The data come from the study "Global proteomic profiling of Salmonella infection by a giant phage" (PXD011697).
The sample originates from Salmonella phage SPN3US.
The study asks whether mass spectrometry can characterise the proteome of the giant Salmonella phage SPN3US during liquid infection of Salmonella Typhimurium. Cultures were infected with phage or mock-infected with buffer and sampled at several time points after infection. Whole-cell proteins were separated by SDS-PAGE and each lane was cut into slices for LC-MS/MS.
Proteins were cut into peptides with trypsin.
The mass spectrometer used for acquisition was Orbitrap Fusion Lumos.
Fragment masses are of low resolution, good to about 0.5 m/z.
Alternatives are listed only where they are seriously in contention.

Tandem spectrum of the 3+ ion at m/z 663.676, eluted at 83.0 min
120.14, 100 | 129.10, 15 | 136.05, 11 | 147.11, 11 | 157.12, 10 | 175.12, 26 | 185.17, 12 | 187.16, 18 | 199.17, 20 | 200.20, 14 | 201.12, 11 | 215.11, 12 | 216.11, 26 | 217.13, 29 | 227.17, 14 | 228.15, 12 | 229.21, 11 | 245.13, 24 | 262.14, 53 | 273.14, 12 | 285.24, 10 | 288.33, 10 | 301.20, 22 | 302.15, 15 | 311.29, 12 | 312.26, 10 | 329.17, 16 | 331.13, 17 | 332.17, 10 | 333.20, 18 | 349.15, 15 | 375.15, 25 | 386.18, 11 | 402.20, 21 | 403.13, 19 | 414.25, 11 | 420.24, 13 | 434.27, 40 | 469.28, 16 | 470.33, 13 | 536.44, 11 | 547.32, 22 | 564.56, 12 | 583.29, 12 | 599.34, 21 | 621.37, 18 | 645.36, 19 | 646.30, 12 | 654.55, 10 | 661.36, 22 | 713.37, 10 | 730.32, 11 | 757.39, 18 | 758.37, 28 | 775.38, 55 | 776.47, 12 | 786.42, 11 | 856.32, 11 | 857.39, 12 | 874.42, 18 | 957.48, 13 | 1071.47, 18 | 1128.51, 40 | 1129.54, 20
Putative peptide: FNSAITNLGNT(-18.01)VNNLTSAR - highly likely
Elemental formula: C84H137N27O29
Calculated monoisotopic mass: 1988.0076 Da
Backbone bonds with an ion: 14 of 18
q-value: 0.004
Observed mass: 1988.006 Da
Fragment assignments: F immonium at 120.14, y(1)-H2O at 157.12, y(1) at 175.12, b(2)-NH3 at 245.13, b(2) at 262.14, b(3)-H2O or y(6)++ at 331.13, y(3) at 333.20, b(3) at 349.15, b(4)-H2O at 402.20, b(4) at 420.24, y(4) at 434.27, y(10)++ at 536.44, y(5) at 547.32, y(12)++ at 621.37, y(6) at 661.36, b(7)-H2O at 730.32, y(7)-H2O at 757.39, y(7)-NH3 at 758.37, y(7) at 775.38, y(7) M+1 at 776.47, y(8) at 874.42, y(9) at 957.48, y(10) at 1071.47, y(11) at 1128.51, y(11) M+1 at 1129.54